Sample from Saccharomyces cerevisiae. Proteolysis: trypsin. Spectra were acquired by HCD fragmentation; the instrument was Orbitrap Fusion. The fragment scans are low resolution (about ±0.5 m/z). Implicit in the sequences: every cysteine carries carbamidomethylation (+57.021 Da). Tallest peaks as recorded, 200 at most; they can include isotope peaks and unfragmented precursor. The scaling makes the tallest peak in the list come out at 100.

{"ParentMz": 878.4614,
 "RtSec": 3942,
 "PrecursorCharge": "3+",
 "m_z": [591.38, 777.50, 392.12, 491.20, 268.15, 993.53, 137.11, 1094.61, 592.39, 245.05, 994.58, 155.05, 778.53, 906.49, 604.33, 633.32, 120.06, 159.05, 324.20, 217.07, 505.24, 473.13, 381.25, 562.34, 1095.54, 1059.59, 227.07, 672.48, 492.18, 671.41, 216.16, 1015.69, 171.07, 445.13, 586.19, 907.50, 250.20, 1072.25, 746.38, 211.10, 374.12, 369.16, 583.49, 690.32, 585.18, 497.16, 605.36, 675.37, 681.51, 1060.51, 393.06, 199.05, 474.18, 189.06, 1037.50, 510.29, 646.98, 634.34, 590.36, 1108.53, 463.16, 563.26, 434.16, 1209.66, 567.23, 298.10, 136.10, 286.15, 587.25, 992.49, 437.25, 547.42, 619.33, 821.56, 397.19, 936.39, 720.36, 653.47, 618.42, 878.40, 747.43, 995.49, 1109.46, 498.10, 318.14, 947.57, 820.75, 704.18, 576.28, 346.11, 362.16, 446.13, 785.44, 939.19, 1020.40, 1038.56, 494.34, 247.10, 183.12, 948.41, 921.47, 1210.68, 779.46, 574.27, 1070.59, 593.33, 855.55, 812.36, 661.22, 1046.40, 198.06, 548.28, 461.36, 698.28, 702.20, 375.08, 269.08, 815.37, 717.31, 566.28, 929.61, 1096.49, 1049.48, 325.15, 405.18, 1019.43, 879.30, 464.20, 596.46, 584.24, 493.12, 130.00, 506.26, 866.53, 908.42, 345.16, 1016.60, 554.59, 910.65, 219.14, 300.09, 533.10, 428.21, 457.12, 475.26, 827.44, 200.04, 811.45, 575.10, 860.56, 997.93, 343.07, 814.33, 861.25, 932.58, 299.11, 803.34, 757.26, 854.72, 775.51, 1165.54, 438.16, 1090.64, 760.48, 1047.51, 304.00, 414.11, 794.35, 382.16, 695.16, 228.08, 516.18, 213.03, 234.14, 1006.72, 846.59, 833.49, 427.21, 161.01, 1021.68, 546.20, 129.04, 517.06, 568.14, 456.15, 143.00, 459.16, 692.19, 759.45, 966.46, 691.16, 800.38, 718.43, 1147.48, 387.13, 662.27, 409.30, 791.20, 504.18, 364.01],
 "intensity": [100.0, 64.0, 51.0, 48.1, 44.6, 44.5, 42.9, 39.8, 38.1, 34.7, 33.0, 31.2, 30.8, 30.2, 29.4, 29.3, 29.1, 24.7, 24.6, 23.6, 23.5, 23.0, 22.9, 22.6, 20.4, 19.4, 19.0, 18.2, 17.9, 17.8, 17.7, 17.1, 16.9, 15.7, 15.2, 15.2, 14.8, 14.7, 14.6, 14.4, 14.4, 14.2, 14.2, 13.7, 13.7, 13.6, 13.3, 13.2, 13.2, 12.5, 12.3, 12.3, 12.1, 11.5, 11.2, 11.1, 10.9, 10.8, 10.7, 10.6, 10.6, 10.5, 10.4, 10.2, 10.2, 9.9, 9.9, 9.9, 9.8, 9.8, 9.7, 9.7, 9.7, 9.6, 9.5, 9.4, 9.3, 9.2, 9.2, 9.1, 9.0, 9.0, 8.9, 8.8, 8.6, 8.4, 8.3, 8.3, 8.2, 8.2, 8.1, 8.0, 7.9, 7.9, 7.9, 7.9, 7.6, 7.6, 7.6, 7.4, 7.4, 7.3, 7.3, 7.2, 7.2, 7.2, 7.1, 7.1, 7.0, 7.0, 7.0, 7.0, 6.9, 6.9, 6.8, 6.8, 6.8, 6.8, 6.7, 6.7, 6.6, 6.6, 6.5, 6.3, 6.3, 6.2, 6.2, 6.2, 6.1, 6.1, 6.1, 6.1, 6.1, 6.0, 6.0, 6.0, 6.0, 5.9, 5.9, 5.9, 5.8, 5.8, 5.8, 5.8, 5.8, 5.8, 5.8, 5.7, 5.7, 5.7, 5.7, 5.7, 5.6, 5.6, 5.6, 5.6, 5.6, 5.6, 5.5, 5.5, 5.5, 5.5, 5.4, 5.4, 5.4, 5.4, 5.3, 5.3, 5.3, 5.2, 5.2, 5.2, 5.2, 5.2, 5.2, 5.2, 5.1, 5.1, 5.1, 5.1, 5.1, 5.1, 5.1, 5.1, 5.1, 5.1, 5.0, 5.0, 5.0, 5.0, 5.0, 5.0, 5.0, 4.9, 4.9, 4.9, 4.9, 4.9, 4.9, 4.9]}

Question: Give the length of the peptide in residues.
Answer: Its length is 24 residues.

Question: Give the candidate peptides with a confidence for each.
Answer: EDFVIK[Label:13C(6)15N(2)]PEAAGASTDTSEWPLLLK[Label:13C(6)15N(2)]
Certainty: almost certain
Not ruled out: n/a

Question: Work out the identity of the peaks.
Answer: y1+ 155.05; y2+ 268.15; y3+ 381.25; y4+ 494.34; y5+ 591.38; y6+ 777.50; y7+ 906.49; y8+ 993.53; y9+ 1094.61; y10+ 1209.66; y18++ 947.57; y19++ 1015.69; y20++ 1072.25; b2+ 245.05; b3+ 392.12; b4+ 491.20; b5+ 604.33; b8+ 966.46; b9+ 1037.50; b10+ 1108.53; b11+ 1165.54; b11++ 583.49; y1-H2O+ 137.11; y2-H2O+ 250.20; b2-H2O+ 227.07; b3-H2O+ 374.12; b4-H2O+ 473.13; b13-H2O++ 653.47; a2+ 217.07; a4+ 463.16; a5+ 576.28; immonium F 120.06; immonium W 159.05; y3+ isotope 382.16; b3+ isotope 393.06; b4+ isotope 492.18; y5+ isotope 592.39; b5+ isotope 605.36; y6+ isotope 778.53; y7+ isotope 907.50; y8+ isotope 994.58; b9+ isotope 1038.56; y9+ isotope 1095.54; b10+ isotope 1109.46; y10+ isotope 1210.68

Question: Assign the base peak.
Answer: m/z 591.38 = y5+; the last 5 residues (PLLLK), charge 1+.

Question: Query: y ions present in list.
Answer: y1, y2, y3, y4, y5, y6, y7, y8, y9, y10, y18, y19 and y20.

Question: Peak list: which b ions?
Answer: b2, b3, b4, b5, b8, b9, b10 and b11.